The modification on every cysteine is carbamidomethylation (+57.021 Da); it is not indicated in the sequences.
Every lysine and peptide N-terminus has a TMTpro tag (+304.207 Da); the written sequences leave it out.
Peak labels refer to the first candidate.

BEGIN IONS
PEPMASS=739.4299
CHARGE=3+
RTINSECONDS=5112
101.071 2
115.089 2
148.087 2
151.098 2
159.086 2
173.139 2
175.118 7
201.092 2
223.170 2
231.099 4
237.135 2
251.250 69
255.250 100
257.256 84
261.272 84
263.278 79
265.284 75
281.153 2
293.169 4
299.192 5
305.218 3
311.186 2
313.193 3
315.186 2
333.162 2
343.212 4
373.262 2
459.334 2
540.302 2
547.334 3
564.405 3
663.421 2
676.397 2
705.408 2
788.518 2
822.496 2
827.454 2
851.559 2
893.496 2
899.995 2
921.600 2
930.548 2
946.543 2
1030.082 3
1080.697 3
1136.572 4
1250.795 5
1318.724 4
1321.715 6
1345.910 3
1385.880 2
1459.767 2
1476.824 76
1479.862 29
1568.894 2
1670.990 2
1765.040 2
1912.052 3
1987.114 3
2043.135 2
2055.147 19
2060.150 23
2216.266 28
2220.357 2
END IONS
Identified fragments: prec = 2216.266; y7 = 1136.572; b4 = 1080.697; y2 = 564.405; b2 = 547.334; y8 = 1568.894; y4 = 822.496; y10^2 = 899.995
Interpretation: IETKPCGEELK
How sure: probable
Other possibilities: nothing close
Modified residues: only the fixed ones; Elemental formula: C79[13C]21H169N17[15N]6O29S; Calculated monoisotopic mass: 2215.2704 Da; Mass error: -1.1 ppm; Explained intensity: 6%; Bond coverage: 6 of 10; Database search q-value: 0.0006; Observed mass: 2215.268 Da

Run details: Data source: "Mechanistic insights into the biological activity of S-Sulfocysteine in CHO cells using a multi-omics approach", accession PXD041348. The sample analysed here came from Cricetulus griseus. Experimental condition: run type: fraction series; strain: CHO-K1 GS; material: cells; extract: tryptic peptides, high pH reversed-phase fraction; fraction: fraction 3. The protease here was trypsin. The instrument was timsTOF Pro.